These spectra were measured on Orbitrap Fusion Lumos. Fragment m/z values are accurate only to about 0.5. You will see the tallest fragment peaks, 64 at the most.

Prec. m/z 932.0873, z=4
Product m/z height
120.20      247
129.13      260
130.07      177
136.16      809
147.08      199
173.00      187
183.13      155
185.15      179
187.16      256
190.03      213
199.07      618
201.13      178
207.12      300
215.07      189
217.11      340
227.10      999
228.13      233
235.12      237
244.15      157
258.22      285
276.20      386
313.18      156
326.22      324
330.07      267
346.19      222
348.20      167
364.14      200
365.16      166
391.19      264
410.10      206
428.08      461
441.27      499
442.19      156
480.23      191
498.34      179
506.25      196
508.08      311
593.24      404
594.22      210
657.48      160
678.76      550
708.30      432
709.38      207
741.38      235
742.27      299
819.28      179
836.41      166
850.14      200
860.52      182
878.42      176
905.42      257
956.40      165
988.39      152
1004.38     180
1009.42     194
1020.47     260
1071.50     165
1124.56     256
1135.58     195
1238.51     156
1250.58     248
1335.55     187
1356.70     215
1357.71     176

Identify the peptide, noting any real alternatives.
FSEMMDHMGGDEDVDLPEVDGADDDS(ph)QDSDDEK (prob. 99%)

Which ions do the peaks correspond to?
y6	708.30
y5	593.24
y2	276.20
b2-18	217.11
a2	207.12
y2-18	258.22
y3	391.19
y1-18	129.13
y9-98	1020.47
b16(2+) or y8-98	905.42
b2	235.12
b6	741.38
b3-18	346.19
y5 isotope	594.22
y6 isotope	709.38
b3	364.14
y1	147.08
y4	506.25
b8 or b18-18(2+)	1009.42
y7-17	819.28
b7	878.42
y7	836.41
b11	1238.51

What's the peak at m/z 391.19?
Identity of m/z 391.19: y3 - the last 3 residues (DEK), charge 1+.